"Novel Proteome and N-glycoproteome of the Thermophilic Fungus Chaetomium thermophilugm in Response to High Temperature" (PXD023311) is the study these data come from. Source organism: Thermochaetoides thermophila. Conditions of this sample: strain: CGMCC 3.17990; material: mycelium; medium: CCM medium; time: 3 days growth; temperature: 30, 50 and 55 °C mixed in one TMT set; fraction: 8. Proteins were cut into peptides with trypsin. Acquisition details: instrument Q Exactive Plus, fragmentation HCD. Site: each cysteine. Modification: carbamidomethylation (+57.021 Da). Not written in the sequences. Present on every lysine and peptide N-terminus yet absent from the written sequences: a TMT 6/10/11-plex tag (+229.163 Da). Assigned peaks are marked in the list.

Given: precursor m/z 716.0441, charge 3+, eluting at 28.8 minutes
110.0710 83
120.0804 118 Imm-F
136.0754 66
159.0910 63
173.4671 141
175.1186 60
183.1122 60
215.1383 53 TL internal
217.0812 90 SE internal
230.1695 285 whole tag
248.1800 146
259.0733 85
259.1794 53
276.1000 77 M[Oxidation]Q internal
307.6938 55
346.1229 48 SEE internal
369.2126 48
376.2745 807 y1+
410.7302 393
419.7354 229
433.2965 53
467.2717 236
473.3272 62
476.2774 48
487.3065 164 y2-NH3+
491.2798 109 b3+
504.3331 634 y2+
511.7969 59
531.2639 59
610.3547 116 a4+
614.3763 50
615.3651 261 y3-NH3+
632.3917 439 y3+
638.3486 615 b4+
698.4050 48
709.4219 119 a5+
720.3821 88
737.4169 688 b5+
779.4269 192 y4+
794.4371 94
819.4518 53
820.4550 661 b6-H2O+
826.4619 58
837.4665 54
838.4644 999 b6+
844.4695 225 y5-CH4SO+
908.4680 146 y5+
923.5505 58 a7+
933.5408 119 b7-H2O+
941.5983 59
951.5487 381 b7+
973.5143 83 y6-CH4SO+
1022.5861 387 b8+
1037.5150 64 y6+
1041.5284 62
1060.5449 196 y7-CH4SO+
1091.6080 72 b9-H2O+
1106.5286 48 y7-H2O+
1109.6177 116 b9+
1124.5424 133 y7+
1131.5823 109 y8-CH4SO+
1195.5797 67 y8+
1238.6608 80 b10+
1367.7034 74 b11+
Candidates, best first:
1) GFGFVTLASEEM[Oxidation]QQK - 99%
Mods: oxidation on M12
Chemical formula: C90[13C]8H154N20[15N]2O29S
Calculated mass: 2145.1182 Da
Mass error: -3.6 ppm
Intensity explained: 78%
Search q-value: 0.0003
Protein's organism: Chaetomium thermophilum
Residues the ladder does not order: G1-G3